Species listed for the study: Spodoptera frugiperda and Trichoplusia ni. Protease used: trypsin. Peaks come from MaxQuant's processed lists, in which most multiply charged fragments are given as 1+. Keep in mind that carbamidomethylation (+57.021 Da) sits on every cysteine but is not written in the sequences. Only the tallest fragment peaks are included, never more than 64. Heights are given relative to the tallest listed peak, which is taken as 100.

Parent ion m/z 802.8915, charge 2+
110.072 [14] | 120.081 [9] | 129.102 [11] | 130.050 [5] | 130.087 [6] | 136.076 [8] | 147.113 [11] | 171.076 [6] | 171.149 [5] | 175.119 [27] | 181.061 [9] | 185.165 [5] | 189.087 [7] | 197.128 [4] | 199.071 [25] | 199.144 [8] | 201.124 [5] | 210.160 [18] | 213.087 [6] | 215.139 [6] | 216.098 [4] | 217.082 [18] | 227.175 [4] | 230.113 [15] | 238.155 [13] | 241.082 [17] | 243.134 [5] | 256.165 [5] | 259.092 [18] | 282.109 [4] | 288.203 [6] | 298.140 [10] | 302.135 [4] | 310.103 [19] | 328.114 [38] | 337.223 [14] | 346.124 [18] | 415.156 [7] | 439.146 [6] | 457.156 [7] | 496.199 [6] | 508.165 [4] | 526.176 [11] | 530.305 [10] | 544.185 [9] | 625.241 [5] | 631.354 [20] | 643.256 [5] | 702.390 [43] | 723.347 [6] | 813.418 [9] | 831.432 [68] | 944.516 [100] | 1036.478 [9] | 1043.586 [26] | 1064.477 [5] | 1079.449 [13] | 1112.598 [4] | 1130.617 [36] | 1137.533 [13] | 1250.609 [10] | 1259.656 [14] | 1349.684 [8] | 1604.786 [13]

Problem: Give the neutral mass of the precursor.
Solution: 1603.768 Da = 2 × (m/z − 1.00728).

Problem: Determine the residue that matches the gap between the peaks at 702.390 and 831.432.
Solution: Observed difference: 129.042. Matching residue: glutamate (E). Residue mass: 129.043.

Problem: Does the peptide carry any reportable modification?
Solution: The answer is no.

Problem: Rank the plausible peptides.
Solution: ESEESVIEATNQLR - 99%

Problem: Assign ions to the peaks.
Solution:
- 944.516: y8+
- 831.432: y7+
- 702.390: y6+
- 328.114: b3-H2O+
- 1130.617: y10+
- 175.119: y1+
- 1043.586: y9+
- 199.071: b2-H2O+
- 631.354: y5+
- 217.082: b2+
- 346.124: b3+
- 259.092: internal EE
- 241.082: internal EE-H2O
- 1259.656: y11+
- 1604.786: p+
- 530.305: y4+
- 544.185: b5-H2O+
- 813.418: y7-H2O+
- 457.156: b4-H2O+
- 189.087: a2+
- 215.139: internal IE-CO
- 288.203: y2+
- 643.256: b6-H2O+
- 243.134: internal IE
- 216.098: internal TN
- 1112.598: y10-H2O+
- 302.135: internal EAT

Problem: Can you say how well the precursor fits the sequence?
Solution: The expected m/z is 802.8917, making the error -0.3 ppm.